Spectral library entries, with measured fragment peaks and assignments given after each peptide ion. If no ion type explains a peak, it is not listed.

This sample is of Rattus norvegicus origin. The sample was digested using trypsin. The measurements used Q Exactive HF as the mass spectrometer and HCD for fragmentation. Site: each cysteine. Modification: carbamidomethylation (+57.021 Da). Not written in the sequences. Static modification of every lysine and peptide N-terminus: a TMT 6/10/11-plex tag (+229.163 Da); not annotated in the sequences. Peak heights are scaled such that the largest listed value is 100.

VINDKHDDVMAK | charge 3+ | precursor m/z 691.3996
110.072	17	immonium H
230.171	100	whole tag
329.240	17	b1
376.276	43	y1
447.311	10	y2
583.364	11	b6²⁺
640.874	33	b7²⁺
671.397	30	b4
677.426	36	y4
685.391	17	prec-H2O³⁺
698.387	52	b8²⁺
701.400	40	y8²⁺
792.448	22	y5
815.931	10	y10²⁺
872.479	15	y11²⁺
Estimated probability: 99%

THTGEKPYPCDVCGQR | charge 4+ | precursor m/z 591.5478
110.071	12	immonium H
133.043	12	immonium C(cam)
175.119	37	y1
230.096	14	int. PC-CO
230.171	68	whole tag
234.641	12	b2²⁺
258.090	16	int. PC
285.165	13	b3²⁺
331.217	9	b1
343.177	9	y3-NH3
360.199	34	y3
371.553	55	b6³⁺
373.119	34	int. PCD
378.196	20	b5²⁺
403.905	31	b7³⁺
458.259	17	b8³⁺
458.593	17	b8³⁺+i
468.275	33	b2
496.209	44	y8²⁺
503.203	9	y4-NH3
520.230	83	y4
547.818	10	b6-H2O²⁺
556.828	100	b6²⁺
619.297	41	y5
686.887	69	b8²⁺
734.327	59	y6
755.386	11	b5
872.947	22	b11²⁺
894.357	40	y7
991.408	89	y8
1251.517	13	y10
Estimated probability: 99%

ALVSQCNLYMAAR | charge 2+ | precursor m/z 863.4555
136.076	11	immonium Y
175.119	40	y1
230.170	100	whole tag
273.212	17	a1
301.208	48	b1
317.197	8	y3
386.300	10	a2
414.292	56	b2
513.361	46	b3
600.395	15	b4
728.459	9	b5
888.490	10	b6
1002.526	10	b7
1115.605	15	b8
1126.507	13	y9
1213.549	48	y10
1278.674	11	b9
1312.618	28	y11
1409.718	8	b10
1425.704	19	y12
Estimated probability: 99%